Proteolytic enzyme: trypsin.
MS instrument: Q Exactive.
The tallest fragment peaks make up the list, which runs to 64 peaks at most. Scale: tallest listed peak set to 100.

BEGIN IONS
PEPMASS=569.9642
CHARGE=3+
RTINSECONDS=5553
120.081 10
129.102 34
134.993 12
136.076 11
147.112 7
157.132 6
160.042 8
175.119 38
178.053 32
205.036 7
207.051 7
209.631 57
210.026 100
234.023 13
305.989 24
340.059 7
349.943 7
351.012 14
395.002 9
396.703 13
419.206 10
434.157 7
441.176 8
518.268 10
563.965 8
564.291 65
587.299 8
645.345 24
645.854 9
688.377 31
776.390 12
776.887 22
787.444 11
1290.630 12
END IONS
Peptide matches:
- RFDVIGVESTADSRR - firm, 99%
Calculated mass: 1706.8700 Da
Mass error: +0.5 ppm
Share of listed intensity explained: 46%
Cleavages seen: 8 of 14
Precursor neutral mass: 1706.871 Da
Residues whose order the peaks leave open: F2-D3, I5-G6, S9-D12, S13-R14
Peaks accounted for: F immonium at 120.081, y1 at 175.119, y3^2 at 209.631, y7^2 at 396.703, b3 at 419.206, b4 at 518.268, precursor-H2O^3 at 563.965, precursor-NH3^3 at 564.291, y12^2 at 645.345, b6 at 688.377, y14^2 at 776.390, b7 at 787.444, b12 at 1290.630